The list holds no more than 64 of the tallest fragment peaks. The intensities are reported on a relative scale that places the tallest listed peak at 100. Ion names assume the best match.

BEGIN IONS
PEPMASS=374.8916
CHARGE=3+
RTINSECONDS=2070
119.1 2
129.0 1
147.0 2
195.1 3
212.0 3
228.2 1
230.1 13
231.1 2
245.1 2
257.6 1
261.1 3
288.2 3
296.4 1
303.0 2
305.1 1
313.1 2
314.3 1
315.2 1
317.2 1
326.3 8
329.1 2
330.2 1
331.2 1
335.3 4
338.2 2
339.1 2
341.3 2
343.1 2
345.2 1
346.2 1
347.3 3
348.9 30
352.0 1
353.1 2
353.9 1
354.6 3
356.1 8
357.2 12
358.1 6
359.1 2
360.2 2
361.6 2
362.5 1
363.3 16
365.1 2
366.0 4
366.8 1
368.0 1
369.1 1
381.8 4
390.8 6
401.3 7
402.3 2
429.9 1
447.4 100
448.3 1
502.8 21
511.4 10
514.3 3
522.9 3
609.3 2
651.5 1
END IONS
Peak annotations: 288.2 y2; 401.3 y3; 514.3 y4; 390.8 y6^2+; 447.4 y7^2+; 511.4 y8^2+; 230.1 b2; 609.3 b5; 361.6 b6^2+; 212.0 b2-H2O; 402.3 y3 M+1
Top candidate: TQLEHILLR 0.99
Monoisotopic mass: 1121.6557 Da | Mass error: -2.4 ppm | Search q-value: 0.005 | Order not fixed by the main ion series: E4-H5, L8-R9

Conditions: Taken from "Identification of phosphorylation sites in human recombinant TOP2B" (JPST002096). Sample: Homo sapiens. Digestion enzyme: trypsin. Fragmentation = CID. MS2 resolution: low (0.5 m/z tolerance).